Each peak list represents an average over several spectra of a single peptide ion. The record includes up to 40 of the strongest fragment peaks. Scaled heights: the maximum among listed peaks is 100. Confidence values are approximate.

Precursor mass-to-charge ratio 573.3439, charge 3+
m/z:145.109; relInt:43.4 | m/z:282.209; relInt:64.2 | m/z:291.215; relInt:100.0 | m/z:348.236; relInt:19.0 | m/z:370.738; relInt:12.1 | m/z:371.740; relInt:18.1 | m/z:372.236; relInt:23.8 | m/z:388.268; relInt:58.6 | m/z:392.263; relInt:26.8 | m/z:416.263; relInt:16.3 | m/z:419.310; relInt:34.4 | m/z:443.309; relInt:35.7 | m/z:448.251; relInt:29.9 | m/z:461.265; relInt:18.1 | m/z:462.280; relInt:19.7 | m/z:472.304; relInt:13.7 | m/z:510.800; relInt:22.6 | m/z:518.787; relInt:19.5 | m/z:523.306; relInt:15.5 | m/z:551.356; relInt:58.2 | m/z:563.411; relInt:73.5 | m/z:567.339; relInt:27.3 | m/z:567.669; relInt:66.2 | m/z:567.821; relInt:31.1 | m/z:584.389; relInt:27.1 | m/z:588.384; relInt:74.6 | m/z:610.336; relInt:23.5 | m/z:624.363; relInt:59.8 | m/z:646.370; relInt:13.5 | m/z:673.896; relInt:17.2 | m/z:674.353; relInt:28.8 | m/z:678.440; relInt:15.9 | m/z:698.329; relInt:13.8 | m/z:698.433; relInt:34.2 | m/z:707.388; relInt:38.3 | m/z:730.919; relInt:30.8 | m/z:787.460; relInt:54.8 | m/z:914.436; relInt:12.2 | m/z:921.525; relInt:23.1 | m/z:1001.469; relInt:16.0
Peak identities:
- y1, 291.215
- y2, 563.411
- y2(2+), 282.209
- y3, 678.440
- y5, 921.525
- y5(2+), 461.265
- y6(2+), 510.800
- y7(2+), 567.821
- y8(2+), 624.363
- y9(2+), 673.896
- y10(2+), 730.919
- b2, 372.236
- b4, 584.389
- b5, 698.433
- a3, 443.309
- p-18(3+), 567.339
- p-17(3+), 567.669
- whole tag, 145.109
Potential peptides:
- [+144.1021]-LNVLNVNEDK[+144.1021]K[+144.1021] (prob. 0.99)
Mods: an iTRAQ 4-plex tag on the N-terminus, an iTRAQ 4-plex tag on K10 and an iTRAQ 4-plex tag on K11 | Elemental formula: C67[13C]9H132N19[15N]3O22 | Explained intensity: 54% | Backbone bonds with an ion: 9 of 10

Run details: The sample was sourced from Plasmodium falciparum. Acquired with HCD fragmentation.